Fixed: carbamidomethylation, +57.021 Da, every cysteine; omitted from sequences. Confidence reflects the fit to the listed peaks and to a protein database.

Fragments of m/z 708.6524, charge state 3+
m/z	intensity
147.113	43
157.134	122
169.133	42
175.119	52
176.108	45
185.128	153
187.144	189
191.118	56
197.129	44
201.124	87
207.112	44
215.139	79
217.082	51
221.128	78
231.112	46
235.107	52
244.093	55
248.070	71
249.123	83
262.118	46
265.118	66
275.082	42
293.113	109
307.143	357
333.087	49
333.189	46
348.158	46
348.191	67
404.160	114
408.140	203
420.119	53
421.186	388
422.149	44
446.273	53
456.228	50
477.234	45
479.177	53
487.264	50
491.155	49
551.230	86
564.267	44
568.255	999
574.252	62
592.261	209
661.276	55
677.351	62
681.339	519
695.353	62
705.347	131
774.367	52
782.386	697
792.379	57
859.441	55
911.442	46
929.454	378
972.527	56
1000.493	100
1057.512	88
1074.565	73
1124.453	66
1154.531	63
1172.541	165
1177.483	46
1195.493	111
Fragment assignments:
  147.113 y1
  157.134 a2
  185.128 b2
  187.144 internal TI-CO
  197.129 internal TI-H2O
  201.124 internal LS
  207.112 internal AY-CO
  215.139 internal TI
  221.128 internal FT-CO
  231.112 internal FT-H2O
  235.107 internal AY
  244.093 internal N(deam)GA
  248.070 internal SC
  249.123 internal FT
  262.118 internal FN
  265.118 internal YE-CO
  275.082 internal NC
  293.113 internal YE
  307.143 y2
  333.087 internal CN(deam)G
  348.191 b3
  404.160 y3-NH3
  408.140 internal YED
  420.119 internal SCN(deam)G
  421.186 y3
  422.149 internal FNC
  456.228 y7-H2O++
  477.234 b4
  479.177 internal AYED
  551.230 y4-NH3
  564.267 a5
  568.255 y4
  574.252 b5-H2O
  592.261 b5
  677.351 a6
  681.339 y5
  705.347 b6
  774.367 b7-H2O
  782.386 y6
  792.379 b7
  911.442 y7-H2O
  929.454 y7
  1000.493 y8
  1057.512 y9
  1124.453 b10
  1154.531 y10-H2O
  1172.541 y10
  1177.483 b11-H2O
  1195.493 b11
First choice: LAYEDLSCN(deam)GAFTIFNCK
Estimated probability: 99%
Mods: deamidation on N9 | Molecular formula: C93H138N22O31S2 | Error: +0.7 ppm | Matched intensity: 90% | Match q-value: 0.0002 | Protein match: NAD-reducing hydrogenase HoxS subunit alpha (hoxF, P22317) | Neutral mass: 2122.935 Da

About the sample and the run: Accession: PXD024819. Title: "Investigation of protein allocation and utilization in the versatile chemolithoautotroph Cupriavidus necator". Taxon: Cupriavidus necator H16. The sample: strain: H16 (DSM 428); genome: GCA_000009285.2; material: whole cells; setting: chemostat steady state; medium: minimal medium, ammonium limitation (fructose carbon source); dilution rate: 0.20 per hour. The digestion used trypsin. Recorded with HCD fragmentation (instrument: Q Exactive HF).